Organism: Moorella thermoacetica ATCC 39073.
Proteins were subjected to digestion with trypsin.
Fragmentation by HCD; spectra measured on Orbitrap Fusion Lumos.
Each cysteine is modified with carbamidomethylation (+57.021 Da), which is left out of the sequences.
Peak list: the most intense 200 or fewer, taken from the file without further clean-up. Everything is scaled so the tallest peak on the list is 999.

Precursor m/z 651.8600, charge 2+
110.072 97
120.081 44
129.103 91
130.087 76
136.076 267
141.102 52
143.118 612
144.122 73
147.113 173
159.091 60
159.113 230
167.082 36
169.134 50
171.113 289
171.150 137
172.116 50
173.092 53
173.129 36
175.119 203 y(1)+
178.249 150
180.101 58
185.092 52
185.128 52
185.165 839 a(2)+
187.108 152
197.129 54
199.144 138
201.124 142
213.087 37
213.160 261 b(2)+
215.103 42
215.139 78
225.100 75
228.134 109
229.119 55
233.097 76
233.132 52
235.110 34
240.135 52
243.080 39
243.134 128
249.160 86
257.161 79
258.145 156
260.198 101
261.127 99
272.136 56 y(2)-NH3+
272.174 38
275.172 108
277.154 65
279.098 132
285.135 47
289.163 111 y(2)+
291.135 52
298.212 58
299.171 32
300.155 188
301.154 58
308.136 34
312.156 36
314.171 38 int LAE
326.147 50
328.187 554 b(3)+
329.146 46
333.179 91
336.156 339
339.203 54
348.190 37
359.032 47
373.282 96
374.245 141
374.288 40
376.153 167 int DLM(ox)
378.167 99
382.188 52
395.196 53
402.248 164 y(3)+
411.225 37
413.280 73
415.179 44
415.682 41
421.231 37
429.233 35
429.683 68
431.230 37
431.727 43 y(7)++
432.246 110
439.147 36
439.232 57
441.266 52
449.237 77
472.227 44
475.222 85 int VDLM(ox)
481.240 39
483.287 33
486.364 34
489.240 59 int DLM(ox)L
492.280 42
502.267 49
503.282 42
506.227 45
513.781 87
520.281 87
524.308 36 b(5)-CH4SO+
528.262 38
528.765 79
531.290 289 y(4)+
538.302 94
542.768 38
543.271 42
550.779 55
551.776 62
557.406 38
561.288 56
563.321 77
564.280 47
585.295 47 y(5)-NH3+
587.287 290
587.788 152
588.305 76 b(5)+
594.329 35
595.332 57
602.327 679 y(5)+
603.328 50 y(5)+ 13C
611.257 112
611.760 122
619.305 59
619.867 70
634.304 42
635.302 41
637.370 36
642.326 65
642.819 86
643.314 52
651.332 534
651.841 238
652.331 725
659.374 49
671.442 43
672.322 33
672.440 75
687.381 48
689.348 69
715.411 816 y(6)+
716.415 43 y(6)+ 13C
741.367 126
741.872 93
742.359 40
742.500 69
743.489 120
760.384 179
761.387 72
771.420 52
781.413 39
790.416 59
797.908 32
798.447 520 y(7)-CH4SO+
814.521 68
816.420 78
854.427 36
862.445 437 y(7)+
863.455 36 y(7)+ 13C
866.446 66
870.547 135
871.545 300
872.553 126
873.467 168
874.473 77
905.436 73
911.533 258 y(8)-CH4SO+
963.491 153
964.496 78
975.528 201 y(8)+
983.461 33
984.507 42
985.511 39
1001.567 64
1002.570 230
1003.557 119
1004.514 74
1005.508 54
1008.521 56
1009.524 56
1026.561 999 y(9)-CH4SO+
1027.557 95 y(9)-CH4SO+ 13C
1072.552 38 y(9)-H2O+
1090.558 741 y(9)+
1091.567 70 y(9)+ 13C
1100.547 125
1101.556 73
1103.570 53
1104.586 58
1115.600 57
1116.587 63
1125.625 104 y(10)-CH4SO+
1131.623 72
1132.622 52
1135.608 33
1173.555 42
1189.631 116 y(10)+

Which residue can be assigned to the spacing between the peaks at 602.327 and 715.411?
Delta = 113.084; match: leucine or isoleucine (L/I) (residue mass 113.084).

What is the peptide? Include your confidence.
IVDLM(ox)LAELNR - confident, 99%

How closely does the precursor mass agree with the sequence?
The error is +3.2 ppm relative to the theoretical m/z of 651.8579.

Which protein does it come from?
ATPases with chaperone activity, ATP-binding subunit (Moth_0162, Q2RM39), residues 755 to 765; it is shared, with other genes numbering 1.

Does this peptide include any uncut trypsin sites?
There are none.

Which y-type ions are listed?
y1, y2, y3, y4, y5, y6, y7, y8, y9 and y10.